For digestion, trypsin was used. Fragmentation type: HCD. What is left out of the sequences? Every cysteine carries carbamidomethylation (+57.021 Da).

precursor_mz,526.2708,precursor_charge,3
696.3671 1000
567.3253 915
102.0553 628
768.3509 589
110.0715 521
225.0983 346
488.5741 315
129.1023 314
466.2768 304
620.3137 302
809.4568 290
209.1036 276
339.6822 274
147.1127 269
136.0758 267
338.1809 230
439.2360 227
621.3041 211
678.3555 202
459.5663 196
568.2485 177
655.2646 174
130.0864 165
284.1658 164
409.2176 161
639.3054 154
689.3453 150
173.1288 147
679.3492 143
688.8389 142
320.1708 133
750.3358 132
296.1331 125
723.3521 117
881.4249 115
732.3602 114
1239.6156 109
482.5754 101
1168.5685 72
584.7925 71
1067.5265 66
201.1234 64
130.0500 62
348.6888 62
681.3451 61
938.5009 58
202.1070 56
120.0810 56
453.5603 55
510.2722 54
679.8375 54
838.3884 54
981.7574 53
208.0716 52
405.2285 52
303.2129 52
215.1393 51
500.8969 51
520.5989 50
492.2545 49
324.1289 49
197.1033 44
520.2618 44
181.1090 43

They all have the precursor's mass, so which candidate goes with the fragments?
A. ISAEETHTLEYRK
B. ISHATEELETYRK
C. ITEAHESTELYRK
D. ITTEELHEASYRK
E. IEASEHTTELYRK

B (ISHATEELETYRK). The b and y ion matches total 9 for A, 24 for B, 8 for C, 5 for D and 7 for E.

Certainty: 99%
Peaks accounted for: imm(E) (102.0553); imm(H) (110.0715); y1-H2O (129.1023); y1-NH3 (130.0864); imm(Y) (136.0758); y1 (147.1127); a2 (173.1288); internal-HA-CO (181.1090); internal-SH-CO (197.1033); b2 (201.1234); internal-HA (209.1036); internal-SH (225.0983); y4^2 (284.1658); internal-SHA (296.1331); y2 (303.2129); b3-H2O (320.1708); b3 (338.1809); y5-H2O^2 (339.6822); y5^2 (348.6888); y6^2 (405.2285); b4 (409.2176); y11^3 (459.5663); y3 (466.2768); y12^3 (488.5741); b5-H2O (492.2545); b5 (510.2722); precursor-H2O^3 (520.2618); precursor-NH3^3 (520.5989); y4 (567.3253); y9^2 (584.7925); y10^2 (620.3137); b6-H2O (621.3041); b6 (639.3054); y5-H2O (678.3555); y5-NH3 (679.3492); y11-H2O^2 (679.8375); y11^2 (688.8389); y11^2 M+1 (689.3453); y5 (696.3671); y12-H2O^2 (723.3521); y12^2 (732.3602); b7-H2O (750.3358); b7 (768.3509); y6 (809.4568); b8 (881.4249); y7 (938.5009); y8 (1067.5265); y9 (1168.5685); y10 (1239.6156)